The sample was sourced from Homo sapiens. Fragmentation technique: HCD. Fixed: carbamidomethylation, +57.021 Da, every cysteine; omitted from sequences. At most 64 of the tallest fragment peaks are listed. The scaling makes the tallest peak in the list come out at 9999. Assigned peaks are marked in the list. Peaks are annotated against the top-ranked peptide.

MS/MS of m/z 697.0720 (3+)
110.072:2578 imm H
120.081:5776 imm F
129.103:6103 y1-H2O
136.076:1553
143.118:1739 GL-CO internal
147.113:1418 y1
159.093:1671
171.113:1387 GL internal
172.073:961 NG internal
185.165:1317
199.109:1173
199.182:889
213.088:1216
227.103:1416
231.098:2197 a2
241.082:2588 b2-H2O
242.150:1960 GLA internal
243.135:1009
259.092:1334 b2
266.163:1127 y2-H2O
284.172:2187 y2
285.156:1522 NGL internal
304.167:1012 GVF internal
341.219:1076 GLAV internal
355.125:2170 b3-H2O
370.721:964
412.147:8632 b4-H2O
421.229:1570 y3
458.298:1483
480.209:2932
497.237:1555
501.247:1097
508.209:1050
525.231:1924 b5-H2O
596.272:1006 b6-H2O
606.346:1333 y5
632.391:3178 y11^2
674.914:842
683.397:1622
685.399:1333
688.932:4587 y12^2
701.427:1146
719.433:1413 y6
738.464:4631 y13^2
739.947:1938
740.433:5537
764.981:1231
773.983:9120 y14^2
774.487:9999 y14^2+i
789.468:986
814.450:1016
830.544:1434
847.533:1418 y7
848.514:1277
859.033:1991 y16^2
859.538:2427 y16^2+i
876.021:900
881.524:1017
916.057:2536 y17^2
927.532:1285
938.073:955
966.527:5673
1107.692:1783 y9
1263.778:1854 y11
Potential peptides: {"EENGLAVIGVFLKLGKHHK": "99%"}
Molecular formula: C96H157N27O25; Theoretical neutral mass: 2088.1844 Da; Precursor mass error: +4.7 ppm; Cleavages seen: 13 of 18; Precursor neutral mass: 2088.194 Da; Stretches of unproven order: G4-L5, G9-V10, F11-L12, G15-K16